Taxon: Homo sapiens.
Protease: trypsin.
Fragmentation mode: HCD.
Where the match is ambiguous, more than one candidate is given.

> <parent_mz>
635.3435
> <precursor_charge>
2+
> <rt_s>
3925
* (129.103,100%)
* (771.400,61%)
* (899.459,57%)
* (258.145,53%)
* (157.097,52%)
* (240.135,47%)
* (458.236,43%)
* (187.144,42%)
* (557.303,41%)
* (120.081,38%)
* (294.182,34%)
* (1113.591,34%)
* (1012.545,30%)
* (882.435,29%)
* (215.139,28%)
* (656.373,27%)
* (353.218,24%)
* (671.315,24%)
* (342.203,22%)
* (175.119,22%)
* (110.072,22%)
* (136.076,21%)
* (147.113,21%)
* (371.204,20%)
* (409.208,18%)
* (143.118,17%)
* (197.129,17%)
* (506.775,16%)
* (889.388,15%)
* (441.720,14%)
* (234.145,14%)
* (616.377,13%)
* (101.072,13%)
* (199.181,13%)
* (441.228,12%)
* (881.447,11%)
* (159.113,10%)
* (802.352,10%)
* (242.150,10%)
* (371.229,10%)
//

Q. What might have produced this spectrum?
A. [Carbamyl]-ITLQDVVSHSK, 99%

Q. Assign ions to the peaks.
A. imm(Q) 101.072, imm(H) 110.072, a1 129.103, y1 147.113, b1 157.097, internal TL-CO 187.144, internal TL-H2O 197.129, internal TL 215.139, y2 234.145, b2-H2O 240.135, internal LQ 242.150, b2 258.145, b3-H2O 353.218, y3 371.204, b3 371.229, y8-H2O(2+) 441.228, y8-NH3(2+) 441.720, y4 458.236, y9(2+) 506.775, y5 557.303, y6 656.373, y7 771.400, y8-H2O 881.447, y8-NH3 882.435, y8 899.459, y9 1012.545, y10 1113.591

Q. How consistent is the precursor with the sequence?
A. Calculated m/z: 635.3435; error: 0.0 ppm.

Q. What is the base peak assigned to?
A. Peak m/z 129.103 -> a1: the first residue (I), charge 1+, minus CO.

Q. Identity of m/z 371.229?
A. The ion observed at m/z 371.229 is b3. It represents the first 3 residues (ITL), charge 1+.